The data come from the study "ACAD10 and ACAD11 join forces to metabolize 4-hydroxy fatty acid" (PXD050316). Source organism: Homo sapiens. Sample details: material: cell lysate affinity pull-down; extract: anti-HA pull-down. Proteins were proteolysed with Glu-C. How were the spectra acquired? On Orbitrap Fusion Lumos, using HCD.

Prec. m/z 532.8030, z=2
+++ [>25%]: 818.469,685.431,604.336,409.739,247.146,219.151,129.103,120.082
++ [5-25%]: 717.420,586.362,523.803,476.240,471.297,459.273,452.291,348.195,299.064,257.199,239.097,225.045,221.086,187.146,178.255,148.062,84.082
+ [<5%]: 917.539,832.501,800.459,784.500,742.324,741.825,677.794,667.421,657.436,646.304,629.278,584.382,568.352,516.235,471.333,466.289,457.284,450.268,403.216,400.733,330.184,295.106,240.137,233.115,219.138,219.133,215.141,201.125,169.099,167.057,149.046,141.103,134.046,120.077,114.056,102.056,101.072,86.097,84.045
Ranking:
  FVTLKKDVD - 50%
  FVTIKKDVD - 50%
Interpreted peaks (best match): 134.046 [y1], 233.115 [y2], 476.240 [y4], 604.336 [y5], 717.420 [y6], 818.469 [y7], 409.739 [y7(2+)], 917.539 [y8], 459.273 [y8(2+)], 247.146 [b2], 348.195 [b3], 832.501 [b7], 466.289 [b8(2+)], 800.459 [y7-18], 400.733 [y7-18(2+)], 450.268 [y8-18(2+)], 330.184 [b3-18], 457.284 [b8-18(2+)], 219.151 [a2], 523.803 [precursor-18(2+)], 187.146 [internal-TL-28], 201.125 [internal-VT], 215.141 [internal-TL], 257.199 [internal-KK], 471.297 [internal-KKDV], 471.333 [internal-TLKK], 84.082 [imm K-17], 86.097 [imm L/I], 120.082 [imm F]